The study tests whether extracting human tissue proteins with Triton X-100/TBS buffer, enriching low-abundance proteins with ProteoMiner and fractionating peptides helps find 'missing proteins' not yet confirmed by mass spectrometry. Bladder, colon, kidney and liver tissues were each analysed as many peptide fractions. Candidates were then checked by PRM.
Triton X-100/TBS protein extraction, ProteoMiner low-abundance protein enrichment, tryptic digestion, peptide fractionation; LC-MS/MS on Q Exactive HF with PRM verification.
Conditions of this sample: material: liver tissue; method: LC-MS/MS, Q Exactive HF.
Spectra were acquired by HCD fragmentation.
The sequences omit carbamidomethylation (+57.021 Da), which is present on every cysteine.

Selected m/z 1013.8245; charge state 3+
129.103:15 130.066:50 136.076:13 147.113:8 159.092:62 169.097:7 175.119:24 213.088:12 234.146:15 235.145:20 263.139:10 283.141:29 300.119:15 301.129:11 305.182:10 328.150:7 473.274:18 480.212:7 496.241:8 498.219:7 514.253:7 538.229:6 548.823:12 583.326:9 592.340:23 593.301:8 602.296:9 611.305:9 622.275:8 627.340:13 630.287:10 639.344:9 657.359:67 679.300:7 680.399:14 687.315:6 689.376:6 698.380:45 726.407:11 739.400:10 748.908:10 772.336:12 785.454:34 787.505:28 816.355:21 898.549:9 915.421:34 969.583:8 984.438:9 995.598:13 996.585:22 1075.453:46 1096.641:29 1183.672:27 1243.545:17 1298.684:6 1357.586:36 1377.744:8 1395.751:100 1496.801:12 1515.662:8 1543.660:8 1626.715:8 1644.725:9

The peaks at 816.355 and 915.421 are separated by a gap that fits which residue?
Gap 99.066: valine (V), residue mass 99.068.

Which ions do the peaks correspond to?
y1 +K 147.113 | y2 +S 234.146 | y3 +A 305.182 | y5 +PA 473.274 | y7 +PS 657.359 | y8 +K 785.454 | y9 +I 898.549 | y11 +PT 1096.641 | y11^2+ 548.823 | y12 +S 1183.672 | y12^2+ 592.340 | y13 +D 1298.684 | y14 +P 1395.751 | y14^2+ 698.380 | y15 +T 1496.801 | y15^2+ 748.908 | b2 +YV 263.139 | b5 +ETH 630.287 | b6 +G 687.315 | b7 +E 816.355 | b8 +V 915.421 | b9 +C 1075.453 | b9^2+ 538.229 | b11 +PA 1243.545 | b11^2+ 622.275 | b12 +N 1357.586 | b12^2+ 679.300 | b13 +W 1543.660 | b13^2+ 772.336 | b14 +T 1644.725 | y1-H2O 129.103 | y7-H2O 639.344 | y14-H2O 1377.744 | y14-H2O^2+ 689.376 | b14-H2O 1626.715 | a2 235.145 | a5 602.296 | internal PA 169.097 | internal PD 213.088 | internal PAN 283.141 | internal PDS 300.119 | internal NW 301.129 | internal PDSPT 498.219 | internal PDSPTI 611.305 | imm(Y) 136.076 | imm(W) 159.092

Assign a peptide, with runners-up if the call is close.
YVETHGEVCPANWTPDSPTIKPSPAASK
Conf.: 99%

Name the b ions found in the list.
b2, b5, b6, b7, b8, b9, b11, b12, b13 and b14.